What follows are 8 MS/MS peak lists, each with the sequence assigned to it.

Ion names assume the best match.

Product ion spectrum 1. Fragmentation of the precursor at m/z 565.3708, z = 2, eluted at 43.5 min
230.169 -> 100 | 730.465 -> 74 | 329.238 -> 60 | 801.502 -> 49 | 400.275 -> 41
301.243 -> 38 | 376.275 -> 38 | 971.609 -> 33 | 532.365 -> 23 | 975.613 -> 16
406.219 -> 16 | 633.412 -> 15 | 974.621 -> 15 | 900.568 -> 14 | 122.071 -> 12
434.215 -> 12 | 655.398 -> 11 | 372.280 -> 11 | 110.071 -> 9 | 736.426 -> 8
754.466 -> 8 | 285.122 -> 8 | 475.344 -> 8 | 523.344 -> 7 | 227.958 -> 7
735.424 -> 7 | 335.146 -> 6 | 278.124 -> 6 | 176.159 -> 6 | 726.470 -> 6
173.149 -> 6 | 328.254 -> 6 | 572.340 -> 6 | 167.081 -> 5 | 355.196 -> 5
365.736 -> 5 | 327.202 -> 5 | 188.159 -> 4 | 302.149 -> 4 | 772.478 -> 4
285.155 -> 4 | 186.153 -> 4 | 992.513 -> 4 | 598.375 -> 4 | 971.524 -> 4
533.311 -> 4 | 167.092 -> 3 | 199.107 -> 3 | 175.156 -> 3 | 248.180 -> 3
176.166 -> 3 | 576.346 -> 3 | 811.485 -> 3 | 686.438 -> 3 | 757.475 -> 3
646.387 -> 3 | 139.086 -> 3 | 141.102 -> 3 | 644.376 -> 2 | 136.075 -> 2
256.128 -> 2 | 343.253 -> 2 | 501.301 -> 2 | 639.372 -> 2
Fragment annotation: int PT = 199.107, whole tag = 230.169, int PTG = 256.128, a1 = 301.243, b1 = 329.238, int PTGV = 355.196, y5^2+ = 365.736, a2 = 372.280, y1 = 376.275, b2 = 400.275, y2 = 475.344, y3 = 532.365, b4 = 598.375, y4 = 633.412, b5 = 655.398, a6 = 726.470, y5 = 730.465, b6 = 754.466, y6 = 801.502
What it could be: {"[+229.1629]-VAPTGVK[+229.1629]": "almost certain"}
Calculated monoisotopic mass: 1128.7272 Da | Matched intensity: 64% | Bond coverage: 6 of 6 | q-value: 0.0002 | From protein: 2-oxoglutarate dehydrogenase, mitochondrial (Ogdh1, A8JNU6) | Residues: 595-601

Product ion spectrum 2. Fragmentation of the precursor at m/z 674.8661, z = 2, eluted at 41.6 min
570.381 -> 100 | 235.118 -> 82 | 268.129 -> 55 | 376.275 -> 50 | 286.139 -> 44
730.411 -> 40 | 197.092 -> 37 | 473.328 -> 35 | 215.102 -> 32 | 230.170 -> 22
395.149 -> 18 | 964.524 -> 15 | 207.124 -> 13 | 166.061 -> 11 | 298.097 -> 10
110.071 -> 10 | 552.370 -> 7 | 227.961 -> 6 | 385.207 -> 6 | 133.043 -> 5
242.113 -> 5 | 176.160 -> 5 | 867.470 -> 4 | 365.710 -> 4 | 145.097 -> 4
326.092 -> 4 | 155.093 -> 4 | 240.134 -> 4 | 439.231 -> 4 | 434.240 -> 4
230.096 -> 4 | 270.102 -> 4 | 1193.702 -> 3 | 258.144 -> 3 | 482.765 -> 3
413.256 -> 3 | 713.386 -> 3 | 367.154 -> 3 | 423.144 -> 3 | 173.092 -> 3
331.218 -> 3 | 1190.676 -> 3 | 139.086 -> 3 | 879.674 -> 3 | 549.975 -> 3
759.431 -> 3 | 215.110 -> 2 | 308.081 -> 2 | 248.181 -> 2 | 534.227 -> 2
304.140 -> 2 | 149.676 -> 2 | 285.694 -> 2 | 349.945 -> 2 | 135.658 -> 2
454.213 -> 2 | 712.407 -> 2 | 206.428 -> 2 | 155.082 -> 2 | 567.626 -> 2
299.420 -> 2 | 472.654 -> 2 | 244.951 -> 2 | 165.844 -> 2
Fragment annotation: H immonium = 110.071, C(cam) immonium = 133.043, int TA-CO = 145.097, int TA-H2O = 155.082, int TA = 173.092, b2-H2O = 197.092, int PH-CO = 207.124, b2 = 215.102, whole tag = 230.170, int PH = 235.118, a3 = 258.144, b3-H2O = 268.129, int HC[+57.0215]-CO = 270.102, b3 = 286.139, int HC[+57.0215] = 298.097, y1 = 376.275, b4 = 385.207, int PHC[+57.0215] = 395.149, y5^2+ = 434.240, y2 = 473.328, y6^2+ = 482.765, y3-H2O = 552.370, y3 = 570.381, y4-NH3 = 713.386, y4 = 730.411, y5 = 867.470, y6 = 964.524
What it could be: {"[+42.0106]-ATAVPHC[+57.0215]PPK[+229.1629]": "almost certain"}
Calculated monoisotopic mass: 1347.7172 Da | Matched intensity: 84% | Bond coverage: 8 of 9 | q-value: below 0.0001 | From protein: NADH dehydrogenase [ubiquinone] 1 alpha subcomplex subunit 13 (ND-B16.6, Q9W402) | Residues: 2-11

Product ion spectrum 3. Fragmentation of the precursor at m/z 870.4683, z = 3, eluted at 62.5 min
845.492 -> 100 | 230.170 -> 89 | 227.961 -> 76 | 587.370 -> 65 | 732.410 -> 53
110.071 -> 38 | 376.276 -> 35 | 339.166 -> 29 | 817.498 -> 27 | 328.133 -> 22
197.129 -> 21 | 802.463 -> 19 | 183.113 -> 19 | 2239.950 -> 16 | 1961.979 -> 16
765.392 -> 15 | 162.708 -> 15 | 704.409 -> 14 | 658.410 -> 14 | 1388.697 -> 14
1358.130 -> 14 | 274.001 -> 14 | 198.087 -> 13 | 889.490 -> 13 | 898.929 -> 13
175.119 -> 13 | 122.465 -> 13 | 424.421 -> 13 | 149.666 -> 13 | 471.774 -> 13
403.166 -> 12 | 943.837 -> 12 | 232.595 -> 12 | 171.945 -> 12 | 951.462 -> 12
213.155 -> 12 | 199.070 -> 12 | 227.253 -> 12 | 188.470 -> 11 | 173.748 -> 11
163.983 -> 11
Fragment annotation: whole tag = 230.170, y1 = 376.276, y3 = 587.370, y4 = 658.410, a5 = 704.409, b5 = 732.410, y6 = 802.463, a6 = 817.498, b6 = 845.492, y7 = 889.490
What it could be: {"[+229.1629]-LSTSNLPM[+15.9949]TLTTNTSSGAPNK[+229.1629]": "highly likely"}
Calculated monoisotopic mass: 2608.3784 Da | Matched intensity: 45% | Bond coverage: 7 of 20 | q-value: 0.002 | From protein: Lamin-B receptor (LBR, Q8MLV1) | Residues: 149-169

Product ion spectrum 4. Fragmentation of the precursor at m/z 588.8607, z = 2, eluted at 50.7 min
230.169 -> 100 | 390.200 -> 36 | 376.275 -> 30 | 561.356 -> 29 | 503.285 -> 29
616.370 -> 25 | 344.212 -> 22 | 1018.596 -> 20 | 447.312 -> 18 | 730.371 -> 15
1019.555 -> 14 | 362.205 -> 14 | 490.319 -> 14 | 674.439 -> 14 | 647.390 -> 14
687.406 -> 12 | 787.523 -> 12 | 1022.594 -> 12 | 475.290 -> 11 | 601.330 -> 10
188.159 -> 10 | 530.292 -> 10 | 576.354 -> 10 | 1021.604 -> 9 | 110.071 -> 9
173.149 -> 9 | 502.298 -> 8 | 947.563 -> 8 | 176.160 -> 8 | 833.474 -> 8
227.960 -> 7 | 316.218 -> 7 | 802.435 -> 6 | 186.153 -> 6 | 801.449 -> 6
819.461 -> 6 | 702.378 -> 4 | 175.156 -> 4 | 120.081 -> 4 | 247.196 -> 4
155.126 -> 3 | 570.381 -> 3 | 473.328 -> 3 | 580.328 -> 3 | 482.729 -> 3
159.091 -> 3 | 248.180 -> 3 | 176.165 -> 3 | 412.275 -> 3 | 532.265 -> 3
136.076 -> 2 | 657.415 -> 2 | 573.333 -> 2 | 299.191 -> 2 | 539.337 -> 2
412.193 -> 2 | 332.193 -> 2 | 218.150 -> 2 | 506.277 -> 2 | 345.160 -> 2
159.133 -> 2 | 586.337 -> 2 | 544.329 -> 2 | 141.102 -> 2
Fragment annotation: whole tag = 230.169, y1 = 376.275, a3 = 475.290, y2 = 490.319, b3 = 503.285, y3-NH3 = 544.329, y3 = 561.356, b4 = 616.370, y4-NH3 = 657.415, y4 = 674.439, b5 = 687.406, b6 = 801.449
What it could be: {"[+229.1629]-MAALANK[+229.1629]": "highly likely"}
Calculated monoisotopic mass: 1175.7102 Da | Matched intensity: 42% | Bond coverage: 4 of 6 | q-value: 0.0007 | From protein: Isoform E of Protein bunched, class 1/class 3/D/E isoforms (bun, Q24522-4) | Residues: 1-7

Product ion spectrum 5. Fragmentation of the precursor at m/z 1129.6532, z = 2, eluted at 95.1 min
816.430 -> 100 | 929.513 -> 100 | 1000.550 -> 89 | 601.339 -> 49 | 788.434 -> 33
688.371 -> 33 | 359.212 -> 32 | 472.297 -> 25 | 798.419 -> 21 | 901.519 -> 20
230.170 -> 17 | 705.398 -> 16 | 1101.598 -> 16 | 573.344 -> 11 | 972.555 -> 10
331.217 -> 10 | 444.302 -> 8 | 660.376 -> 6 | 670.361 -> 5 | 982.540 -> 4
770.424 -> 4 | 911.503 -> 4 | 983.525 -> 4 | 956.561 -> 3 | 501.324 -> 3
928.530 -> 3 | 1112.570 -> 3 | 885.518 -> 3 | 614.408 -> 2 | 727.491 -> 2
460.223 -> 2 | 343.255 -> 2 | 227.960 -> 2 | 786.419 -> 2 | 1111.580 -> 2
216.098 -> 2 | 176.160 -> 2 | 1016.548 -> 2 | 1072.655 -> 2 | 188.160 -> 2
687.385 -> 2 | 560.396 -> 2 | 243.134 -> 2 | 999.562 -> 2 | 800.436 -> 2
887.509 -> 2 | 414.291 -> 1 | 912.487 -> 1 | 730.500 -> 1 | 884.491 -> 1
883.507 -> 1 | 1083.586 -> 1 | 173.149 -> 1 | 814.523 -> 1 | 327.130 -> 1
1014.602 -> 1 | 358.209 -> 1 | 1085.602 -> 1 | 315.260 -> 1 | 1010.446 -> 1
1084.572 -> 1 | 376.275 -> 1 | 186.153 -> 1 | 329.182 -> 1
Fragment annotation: whole tag = 230.170, a1 = 315.260, b1 = 343.255, y1 = 376.275, b2 = 414.291, b3 = 501.324, y3 = 560.396, b4 = 614.408, b5 = 727.491, y5 = 730.500, b6 = 814.523, b8 = 1014.602, y9 = 1072.655
What it could be: {"[+229.1629]-LASIISAEGDAEAAGLLAK[+229.1629]": "highly likely"}
Calculated monoisotopic mass: 2257.2935 Da | Matched intensity: 6% | Bond coverage: 11 of 18 | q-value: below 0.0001 | From protein: Prohibitin 1 (Phb1, P24156) | Residues: 208-226

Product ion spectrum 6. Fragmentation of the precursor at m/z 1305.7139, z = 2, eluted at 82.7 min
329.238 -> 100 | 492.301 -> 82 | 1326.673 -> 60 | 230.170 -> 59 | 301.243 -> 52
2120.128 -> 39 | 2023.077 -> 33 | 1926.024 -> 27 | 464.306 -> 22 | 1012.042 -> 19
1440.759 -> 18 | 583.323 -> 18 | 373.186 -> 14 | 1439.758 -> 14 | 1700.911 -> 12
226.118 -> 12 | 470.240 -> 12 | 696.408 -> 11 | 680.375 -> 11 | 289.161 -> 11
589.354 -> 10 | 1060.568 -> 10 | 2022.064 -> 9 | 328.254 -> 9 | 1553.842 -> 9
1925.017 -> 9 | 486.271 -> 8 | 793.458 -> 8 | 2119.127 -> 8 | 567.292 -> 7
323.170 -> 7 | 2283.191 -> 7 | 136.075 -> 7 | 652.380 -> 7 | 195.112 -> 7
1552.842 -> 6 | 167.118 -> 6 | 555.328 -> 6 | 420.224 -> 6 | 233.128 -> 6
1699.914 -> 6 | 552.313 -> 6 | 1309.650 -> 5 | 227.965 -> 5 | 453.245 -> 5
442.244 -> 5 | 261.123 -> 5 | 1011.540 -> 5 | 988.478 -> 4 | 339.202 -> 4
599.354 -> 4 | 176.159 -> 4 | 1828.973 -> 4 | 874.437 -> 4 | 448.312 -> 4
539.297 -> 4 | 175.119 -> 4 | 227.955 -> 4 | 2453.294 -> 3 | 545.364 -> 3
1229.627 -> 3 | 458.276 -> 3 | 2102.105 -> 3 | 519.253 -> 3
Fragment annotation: Y immonium = 136.075, int PP-CO = 167.118, y1 = 175.119, int PP = 195.112, int PQ = 226.118, whole tag = 230.170, int YP-CO = 233.128, int YP = 261.123, y3 = 289.161, a1 = 301.243, int PPQ = 323.170, b1 = 329.238, int PLQ = 339.202, int PQF = 373.186, int PPPQ = 420.224, int PLQN = 453.245, a2 = 464.306, int PPQF = 470.240, int PQFI = 486.271, b2 = 492.301, y5 = 519.253, int PLQNV = 552.313, int PPPQF = 567.292, int PPQFI = 583.323, b3 = 589.354, int PQFII = 599.354, int PPPQFI = 680.375, int PPQFII = 696.408, y8 = 874.437, y9 = 988.478, y18^2+ = 1011.540, y11 = 1229.627, y12-NH3 = 1309.650, y12 = 1326.673, y13 = 1439.758, y13 isotope = 1440.759, y14 = 1552.842, y14 isotope = 1553.842, y15 = 1699.914, y17 = 1925.017, y18 = 2022.064, y19-NH3 = 2102.105, y19 = 2119.127
What it could be: {"[+229.1629]-VYPPPQFIIPLQNVQQTEGGR": "almost certain"}
Calculated monoisotopic mass: 2609.4169 Da | Matched intensity: 75% | Bond coverage: 14 of 20 | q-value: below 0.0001 | From protein: Titin (sls, Q9I7U4) | Residues: 614-634

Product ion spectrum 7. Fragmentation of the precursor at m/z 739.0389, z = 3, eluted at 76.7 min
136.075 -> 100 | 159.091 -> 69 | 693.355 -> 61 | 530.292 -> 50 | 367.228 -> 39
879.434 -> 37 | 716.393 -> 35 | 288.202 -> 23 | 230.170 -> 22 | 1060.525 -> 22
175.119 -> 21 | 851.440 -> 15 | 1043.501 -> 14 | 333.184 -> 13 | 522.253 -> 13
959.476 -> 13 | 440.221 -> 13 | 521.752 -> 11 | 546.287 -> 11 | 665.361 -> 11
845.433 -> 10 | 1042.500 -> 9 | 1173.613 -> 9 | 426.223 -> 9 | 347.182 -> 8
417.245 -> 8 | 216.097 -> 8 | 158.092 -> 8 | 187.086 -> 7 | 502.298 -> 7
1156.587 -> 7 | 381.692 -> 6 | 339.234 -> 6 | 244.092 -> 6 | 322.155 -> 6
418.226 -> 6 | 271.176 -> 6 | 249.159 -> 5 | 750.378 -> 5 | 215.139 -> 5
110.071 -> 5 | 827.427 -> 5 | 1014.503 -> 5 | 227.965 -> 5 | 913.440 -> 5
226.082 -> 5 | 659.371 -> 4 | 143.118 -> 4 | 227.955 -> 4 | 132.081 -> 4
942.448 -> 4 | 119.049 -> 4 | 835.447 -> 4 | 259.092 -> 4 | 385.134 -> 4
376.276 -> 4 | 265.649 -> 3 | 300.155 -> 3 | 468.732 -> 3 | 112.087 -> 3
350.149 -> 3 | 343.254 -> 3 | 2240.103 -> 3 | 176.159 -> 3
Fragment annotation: H immonium = 110.071, R-NH3 immonium = 112.087, Y immonium = 136.075, y1-NH3 = 158.092, W immonium = 159.091, y1 = 175.119, int LT = 215.139, int TN = 216.097, int NE-H2O = 226.082, whole tag = 230.170, int NE = 244.092, int EE = 259.092, b2^2+ = 265.649, y2-NH3 = 271.176, y2 = 288.202, int EGI = 300.155, int YW-CO = 322.155, a1 = 339.234, b3^2+ = 347.182, int YW = 350.149, b1 = 367.228, y3 = 417.245, b4^2+ = 440.221, a2 = 502.298, b5^2+ = 521.752, y9-NH3^2+ = 522.253, b2 = 530.292, y4 = 546.287, y5 = 659.371, a3 = 665.361, b3 = 693.355, y6 = 716.393, y7-H2O = 827.427, y7 = 845.433, a4 = 851.440, b4 = 879.434, y8-NH3 = 942.448, y8 = 959.476, a5 = 1014.503, b5 = 1042.500, y9-NH3 = 1043.501, y9 = 1060.525, y10-NH3 = 1156.587, y10 = 1173.613
What it could be: {"[+229.1629]-HYYWYLTNEGIEELR": "almost certain"}
Calculated monoisotopic mass: 2214.0949 Da | Matched intensity: 88% | Bond coverage: 14 of 14 | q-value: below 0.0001

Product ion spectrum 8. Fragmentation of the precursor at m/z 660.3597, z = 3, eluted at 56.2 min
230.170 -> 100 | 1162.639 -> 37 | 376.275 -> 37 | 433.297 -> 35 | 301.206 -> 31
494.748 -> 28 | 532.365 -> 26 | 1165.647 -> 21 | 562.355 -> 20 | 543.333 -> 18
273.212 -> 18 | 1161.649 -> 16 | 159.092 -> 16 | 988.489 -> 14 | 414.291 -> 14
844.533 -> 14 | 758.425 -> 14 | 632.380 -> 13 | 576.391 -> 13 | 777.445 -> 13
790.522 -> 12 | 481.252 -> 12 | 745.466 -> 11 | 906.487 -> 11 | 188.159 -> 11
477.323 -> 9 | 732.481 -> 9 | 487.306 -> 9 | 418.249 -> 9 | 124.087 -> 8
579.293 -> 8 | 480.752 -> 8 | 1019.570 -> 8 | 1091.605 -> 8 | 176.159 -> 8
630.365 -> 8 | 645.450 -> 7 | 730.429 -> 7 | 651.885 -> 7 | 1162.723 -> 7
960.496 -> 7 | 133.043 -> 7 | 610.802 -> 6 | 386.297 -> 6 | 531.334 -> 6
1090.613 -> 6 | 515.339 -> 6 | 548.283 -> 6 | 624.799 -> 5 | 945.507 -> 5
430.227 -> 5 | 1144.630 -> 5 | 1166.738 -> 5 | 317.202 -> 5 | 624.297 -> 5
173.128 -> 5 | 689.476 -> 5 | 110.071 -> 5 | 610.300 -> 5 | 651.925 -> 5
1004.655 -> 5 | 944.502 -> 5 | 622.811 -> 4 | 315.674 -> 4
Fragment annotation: C(cam) immonium = 133.043, whole tag = 230.170, b3^2+ = 315.674, y1 = 376.275, b6^2+ = 430.227, y2 = 433.297, b7^2+ = 494.748, y3-NH3 = 515.339, y3 = 532.365, b9^2+ = 624.297, b9^2+ isotope = 624.799, y4 = 645.450, y5 = 732.481, a7 = 960.496, b7 = 988.489
What it could be: {"[+229.1629]-RDEATGEVC[+57.0215]SLVGK[+229.1629]": "almost certain"}
Calculated monoisotopic mass: 1978.0559 Da | Matched intensity: 37% | Bond coverage: 8 of 13 | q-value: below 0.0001 | From protein: U5 small nuclear ribonucleoprotein 200 kDa helicase (Brr2, Q9VUV9) | Residues: 33-46

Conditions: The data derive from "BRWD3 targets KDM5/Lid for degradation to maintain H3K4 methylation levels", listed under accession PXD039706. The sample was prepared from Drosophila melanogaster. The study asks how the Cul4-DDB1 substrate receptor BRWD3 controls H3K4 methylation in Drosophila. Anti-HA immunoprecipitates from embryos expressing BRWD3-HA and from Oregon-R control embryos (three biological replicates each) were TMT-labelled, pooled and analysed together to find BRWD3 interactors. Experimental condition: material: embryos; time: 18-24 h after egg laying; extract: anti-HA immunoprecipitation; mixed conditions: BRWD3-HA IP and Oregon-R control IP, 3 replicates each. Enzyme used for proteolysis: trypsin. Which instrument and fragmentation? Orbitrap Fusion and HCD.